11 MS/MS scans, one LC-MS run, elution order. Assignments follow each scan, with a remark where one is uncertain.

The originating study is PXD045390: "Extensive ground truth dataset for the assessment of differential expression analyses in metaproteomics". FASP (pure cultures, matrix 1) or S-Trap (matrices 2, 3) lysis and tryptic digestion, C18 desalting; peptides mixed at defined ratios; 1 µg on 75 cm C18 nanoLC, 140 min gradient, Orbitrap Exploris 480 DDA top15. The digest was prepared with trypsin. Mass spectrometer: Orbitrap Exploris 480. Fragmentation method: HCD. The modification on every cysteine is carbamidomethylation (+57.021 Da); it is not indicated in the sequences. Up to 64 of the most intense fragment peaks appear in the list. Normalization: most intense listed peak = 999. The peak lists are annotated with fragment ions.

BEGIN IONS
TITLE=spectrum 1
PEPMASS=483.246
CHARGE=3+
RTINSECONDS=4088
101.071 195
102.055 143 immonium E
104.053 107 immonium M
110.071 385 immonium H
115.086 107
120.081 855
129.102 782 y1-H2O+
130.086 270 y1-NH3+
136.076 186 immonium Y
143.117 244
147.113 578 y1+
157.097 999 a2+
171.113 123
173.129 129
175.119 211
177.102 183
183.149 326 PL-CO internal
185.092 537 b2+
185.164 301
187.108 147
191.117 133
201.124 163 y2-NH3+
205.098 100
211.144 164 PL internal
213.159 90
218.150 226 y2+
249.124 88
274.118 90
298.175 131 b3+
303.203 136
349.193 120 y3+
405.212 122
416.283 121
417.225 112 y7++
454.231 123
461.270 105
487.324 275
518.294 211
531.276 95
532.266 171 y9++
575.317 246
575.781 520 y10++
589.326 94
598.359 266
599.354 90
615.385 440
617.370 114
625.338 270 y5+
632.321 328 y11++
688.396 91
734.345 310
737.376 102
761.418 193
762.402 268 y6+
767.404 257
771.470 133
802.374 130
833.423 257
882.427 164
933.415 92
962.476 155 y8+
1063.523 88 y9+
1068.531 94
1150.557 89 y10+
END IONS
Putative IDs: {"SPLSTEAHYLMAK": "99%"}
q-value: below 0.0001
Probably co-isolated: NDKFTAGVQALGVK [z=3] - 303.20: y3+, 416.28: y4+, 487.32: y5+, 615.39: y6+, 734.35: b7+, 771.47: y8+

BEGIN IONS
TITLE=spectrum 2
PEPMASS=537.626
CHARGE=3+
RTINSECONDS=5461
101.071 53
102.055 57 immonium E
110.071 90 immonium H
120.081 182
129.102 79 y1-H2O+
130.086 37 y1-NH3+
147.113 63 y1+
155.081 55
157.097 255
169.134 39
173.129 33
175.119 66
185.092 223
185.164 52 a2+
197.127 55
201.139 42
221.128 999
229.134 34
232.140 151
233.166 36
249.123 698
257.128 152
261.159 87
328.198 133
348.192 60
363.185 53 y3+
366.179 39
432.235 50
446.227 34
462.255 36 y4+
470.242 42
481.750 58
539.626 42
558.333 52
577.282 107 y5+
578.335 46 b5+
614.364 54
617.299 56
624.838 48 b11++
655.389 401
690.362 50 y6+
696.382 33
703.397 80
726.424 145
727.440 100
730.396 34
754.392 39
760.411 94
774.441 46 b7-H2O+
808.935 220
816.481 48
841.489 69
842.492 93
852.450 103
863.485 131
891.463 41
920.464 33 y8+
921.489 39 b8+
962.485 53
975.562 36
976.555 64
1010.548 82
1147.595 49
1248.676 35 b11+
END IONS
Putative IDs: {"VIDHLLTEIDVTDK": "90%"}
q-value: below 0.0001
Probably co-isolated: TFVPSPGTITHFHAPGGLGVR [z=4] - 175.12: y1+, 249.12: b2+, 348.19: b3+, 558.33: y6+, 655.39: y7+, 726.42: y8+, 863.49: y9+, 1010.55: y10+

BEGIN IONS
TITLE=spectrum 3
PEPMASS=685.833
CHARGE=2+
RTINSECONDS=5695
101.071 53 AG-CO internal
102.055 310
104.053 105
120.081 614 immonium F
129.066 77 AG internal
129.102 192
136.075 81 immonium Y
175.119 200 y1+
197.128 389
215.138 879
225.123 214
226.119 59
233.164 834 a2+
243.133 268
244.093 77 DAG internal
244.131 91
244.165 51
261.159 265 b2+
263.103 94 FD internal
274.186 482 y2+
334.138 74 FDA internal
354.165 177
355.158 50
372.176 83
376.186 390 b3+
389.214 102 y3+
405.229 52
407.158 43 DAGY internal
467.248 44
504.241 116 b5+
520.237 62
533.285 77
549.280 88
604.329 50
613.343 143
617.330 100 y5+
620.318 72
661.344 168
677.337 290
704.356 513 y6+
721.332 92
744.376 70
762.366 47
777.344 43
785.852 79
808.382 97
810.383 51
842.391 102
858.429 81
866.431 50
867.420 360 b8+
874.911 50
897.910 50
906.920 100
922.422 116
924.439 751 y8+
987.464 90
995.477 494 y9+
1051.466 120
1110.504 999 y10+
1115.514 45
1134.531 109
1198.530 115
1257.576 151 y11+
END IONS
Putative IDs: {"LFDAGYSLDDVR": "99%"}
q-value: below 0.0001
Probably co-isolated: EIELEDKFENMGAQM(+15.99)VR [z=3] - 243.13: b2+, 372.18: b3+, 549.28: y4+, 620.32: y5+, 677.34: y6+, 808.38: y7+, 922.42: y8+, 1051.47: y9+, 1198.53: y10+

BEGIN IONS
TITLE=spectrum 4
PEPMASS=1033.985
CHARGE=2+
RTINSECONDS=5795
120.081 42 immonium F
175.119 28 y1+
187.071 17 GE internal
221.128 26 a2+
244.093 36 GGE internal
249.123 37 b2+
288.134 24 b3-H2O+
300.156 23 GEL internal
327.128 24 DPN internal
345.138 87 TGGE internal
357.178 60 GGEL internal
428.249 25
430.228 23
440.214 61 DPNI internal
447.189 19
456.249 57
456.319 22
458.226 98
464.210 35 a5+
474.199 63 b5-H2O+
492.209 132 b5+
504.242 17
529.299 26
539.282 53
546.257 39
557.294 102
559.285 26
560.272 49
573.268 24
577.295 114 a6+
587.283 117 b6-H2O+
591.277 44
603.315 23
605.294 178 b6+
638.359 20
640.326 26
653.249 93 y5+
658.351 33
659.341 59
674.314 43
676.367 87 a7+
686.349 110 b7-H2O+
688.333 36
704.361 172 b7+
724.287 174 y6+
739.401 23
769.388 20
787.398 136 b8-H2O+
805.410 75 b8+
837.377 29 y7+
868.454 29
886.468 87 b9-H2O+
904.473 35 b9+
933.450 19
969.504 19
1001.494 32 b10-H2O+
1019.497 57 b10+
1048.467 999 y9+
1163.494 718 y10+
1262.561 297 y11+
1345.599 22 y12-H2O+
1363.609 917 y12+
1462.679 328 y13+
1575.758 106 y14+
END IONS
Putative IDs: {"FTGGELVTVDPNIACGTCR": "99%"}
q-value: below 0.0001

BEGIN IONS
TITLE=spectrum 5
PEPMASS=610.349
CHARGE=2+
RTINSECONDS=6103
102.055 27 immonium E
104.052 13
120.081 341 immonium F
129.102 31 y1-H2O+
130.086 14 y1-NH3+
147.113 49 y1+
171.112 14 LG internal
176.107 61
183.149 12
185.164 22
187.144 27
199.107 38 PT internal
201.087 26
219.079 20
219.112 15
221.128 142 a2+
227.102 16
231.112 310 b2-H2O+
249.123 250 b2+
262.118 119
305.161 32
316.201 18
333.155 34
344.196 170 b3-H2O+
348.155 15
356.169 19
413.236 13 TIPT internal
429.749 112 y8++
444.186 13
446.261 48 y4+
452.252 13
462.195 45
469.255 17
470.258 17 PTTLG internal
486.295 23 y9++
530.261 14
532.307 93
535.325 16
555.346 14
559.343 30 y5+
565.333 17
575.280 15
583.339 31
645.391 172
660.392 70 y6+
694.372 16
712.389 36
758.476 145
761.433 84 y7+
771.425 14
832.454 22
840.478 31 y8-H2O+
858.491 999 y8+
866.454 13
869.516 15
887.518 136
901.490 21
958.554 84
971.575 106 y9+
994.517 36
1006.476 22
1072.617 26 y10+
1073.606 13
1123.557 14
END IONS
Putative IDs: {"FTIPTTLGLEK": "99%"}
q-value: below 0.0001
Probably co-isolated: GGFAEILTGGGLK [z=2] - 262.12: b3+, 333.16: b4+, 462.20: b5+, 532.31: y6+, 575.28: b6+, 645.39: y7+, 758.48: y8+, 887.52: y9+, 958.55: y10+

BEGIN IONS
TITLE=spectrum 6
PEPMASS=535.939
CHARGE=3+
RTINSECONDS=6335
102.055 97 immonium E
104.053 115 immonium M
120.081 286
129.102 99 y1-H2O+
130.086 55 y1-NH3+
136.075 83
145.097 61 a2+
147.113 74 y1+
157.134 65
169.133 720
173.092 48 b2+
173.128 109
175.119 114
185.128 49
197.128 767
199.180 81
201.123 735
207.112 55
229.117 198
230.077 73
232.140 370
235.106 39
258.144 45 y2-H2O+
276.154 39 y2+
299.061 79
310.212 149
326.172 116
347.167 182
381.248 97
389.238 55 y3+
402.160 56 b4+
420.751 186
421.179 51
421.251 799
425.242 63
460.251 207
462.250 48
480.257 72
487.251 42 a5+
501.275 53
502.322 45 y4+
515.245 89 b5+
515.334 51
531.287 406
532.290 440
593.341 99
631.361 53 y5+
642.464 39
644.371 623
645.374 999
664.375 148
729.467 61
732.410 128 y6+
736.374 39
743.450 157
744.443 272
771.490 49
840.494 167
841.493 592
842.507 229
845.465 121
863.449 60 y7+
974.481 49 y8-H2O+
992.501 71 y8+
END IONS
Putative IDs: {"ATDNIVEMTEIIEK": "90%"}
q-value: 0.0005

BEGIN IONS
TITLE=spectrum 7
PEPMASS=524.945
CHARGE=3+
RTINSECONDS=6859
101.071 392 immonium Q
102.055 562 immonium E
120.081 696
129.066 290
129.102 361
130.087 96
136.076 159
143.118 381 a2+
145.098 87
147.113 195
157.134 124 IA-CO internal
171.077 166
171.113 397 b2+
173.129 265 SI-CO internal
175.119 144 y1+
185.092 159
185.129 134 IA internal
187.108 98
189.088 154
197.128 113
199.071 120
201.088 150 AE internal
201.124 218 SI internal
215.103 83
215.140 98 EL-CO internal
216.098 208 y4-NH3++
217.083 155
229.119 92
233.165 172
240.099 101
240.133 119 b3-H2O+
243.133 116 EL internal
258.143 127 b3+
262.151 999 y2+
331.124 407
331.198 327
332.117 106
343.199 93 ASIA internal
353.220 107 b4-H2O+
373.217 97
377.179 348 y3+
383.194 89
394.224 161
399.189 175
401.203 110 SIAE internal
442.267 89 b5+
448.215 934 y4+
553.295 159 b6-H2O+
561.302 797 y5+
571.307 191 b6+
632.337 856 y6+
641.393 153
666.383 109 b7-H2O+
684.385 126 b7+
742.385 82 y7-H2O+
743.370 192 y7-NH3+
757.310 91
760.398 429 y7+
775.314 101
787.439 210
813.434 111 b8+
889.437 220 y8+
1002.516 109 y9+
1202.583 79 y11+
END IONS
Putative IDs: {"VASIAELEQALADSR": "50%", "VASIAELEQAIADSR": "50%"}
These differ only by I and L, which have the same mass.

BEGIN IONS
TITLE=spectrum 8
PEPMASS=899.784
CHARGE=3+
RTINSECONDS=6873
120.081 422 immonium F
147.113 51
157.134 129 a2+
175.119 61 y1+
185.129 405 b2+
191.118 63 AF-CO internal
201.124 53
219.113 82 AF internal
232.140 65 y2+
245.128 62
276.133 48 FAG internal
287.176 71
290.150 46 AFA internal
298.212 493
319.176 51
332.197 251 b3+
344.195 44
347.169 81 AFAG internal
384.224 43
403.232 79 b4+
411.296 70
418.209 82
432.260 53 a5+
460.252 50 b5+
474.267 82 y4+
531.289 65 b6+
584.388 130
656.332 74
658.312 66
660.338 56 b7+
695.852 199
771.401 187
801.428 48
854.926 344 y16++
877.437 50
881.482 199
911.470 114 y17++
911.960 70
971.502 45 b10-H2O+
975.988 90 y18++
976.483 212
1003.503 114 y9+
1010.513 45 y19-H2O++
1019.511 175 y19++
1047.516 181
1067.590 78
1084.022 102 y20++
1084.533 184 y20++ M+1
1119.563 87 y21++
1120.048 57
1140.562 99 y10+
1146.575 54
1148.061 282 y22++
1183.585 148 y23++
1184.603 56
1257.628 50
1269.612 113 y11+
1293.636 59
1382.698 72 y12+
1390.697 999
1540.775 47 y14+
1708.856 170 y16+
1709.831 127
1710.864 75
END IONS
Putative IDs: {"IAFAGAESELPASAIEHSDIVDLEGR": "99%"}
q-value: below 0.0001

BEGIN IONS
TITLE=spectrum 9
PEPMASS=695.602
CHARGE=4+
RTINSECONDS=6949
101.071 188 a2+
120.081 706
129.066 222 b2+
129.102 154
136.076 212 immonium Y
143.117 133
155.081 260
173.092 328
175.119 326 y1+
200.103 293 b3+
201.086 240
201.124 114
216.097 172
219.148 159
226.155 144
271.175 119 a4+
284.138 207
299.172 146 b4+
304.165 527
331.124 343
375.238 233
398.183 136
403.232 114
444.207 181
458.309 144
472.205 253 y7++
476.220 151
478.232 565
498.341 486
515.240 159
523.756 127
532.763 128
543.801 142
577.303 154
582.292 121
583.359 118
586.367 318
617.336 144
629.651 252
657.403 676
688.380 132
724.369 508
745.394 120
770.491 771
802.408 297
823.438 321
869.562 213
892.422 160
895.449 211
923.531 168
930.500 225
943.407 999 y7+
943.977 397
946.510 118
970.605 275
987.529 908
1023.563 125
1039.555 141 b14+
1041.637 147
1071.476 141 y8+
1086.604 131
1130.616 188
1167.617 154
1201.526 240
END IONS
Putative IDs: {"GAAVGAAIGGVSGALIGSVAEQPGQCYYR": "90%"}
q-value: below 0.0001
Probably co-isolated: VGFVGGM(+15.99)DIPLIR [z=2] - 304.17: b3+, 403.23: b4+, 498.34: y4+, 892.42: b9+, 987.53: y9+, 1086.60: y10+

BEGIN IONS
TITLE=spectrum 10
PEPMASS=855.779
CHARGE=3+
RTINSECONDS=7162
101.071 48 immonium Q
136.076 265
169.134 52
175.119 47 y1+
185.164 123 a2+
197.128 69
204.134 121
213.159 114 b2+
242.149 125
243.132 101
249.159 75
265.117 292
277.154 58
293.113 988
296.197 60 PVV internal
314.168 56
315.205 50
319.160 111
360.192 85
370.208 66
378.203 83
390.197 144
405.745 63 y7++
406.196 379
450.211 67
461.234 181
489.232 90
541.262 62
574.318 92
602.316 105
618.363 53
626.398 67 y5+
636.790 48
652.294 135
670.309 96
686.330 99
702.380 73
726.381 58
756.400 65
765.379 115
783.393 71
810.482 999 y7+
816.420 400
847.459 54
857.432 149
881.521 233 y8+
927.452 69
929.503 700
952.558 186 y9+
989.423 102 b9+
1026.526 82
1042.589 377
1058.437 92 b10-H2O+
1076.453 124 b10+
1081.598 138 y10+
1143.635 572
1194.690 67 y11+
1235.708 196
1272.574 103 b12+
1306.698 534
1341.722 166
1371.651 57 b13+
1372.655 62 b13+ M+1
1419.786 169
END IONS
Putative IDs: {"IVCDESDGLSPVVLEAAPSPQLLR": "90%"}
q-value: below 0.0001
Probably co-isolated: YEIYTIINQLAADGK [z=2] - 204.13: y2+, 293.11: b2+, 319.16: y3+, 390.20: y4+, 406.20: b3+, 461.23: y5+, 574.32: y6+, 670.31: b5+, 702.38: y7+, 783.39: b6+, 816.42: y8+, 929.50: y9+, 1042.59: y10+, 1143.64: y11+, 1306.70: y12+, 1419.79: y13+

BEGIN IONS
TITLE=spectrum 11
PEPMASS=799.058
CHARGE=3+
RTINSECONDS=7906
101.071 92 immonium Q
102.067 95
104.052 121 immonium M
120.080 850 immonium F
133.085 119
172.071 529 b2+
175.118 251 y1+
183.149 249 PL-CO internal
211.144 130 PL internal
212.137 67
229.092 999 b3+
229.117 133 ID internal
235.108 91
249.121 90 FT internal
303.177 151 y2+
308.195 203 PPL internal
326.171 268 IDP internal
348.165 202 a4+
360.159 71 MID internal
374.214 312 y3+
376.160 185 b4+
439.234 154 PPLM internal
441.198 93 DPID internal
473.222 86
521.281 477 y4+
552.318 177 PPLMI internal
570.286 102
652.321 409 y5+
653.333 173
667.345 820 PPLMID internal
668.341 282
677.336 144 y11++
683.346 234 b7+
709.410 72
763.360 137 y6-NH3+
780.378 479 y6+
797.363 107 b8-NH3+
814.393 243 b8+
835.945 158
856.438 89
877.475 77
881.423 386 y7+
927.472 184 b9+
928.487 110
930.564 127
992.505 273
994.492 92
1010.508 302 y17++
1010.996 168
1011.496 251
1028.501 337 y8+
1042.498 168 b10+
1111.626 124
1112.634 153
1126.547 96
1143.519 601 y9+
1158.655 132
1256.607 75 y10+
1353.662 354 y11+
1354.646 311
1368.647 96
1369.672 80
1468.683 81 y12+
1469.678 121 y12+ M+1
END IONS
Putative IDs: {"NGGFPPLMIDPIDFTQMFAQR": "99%"}
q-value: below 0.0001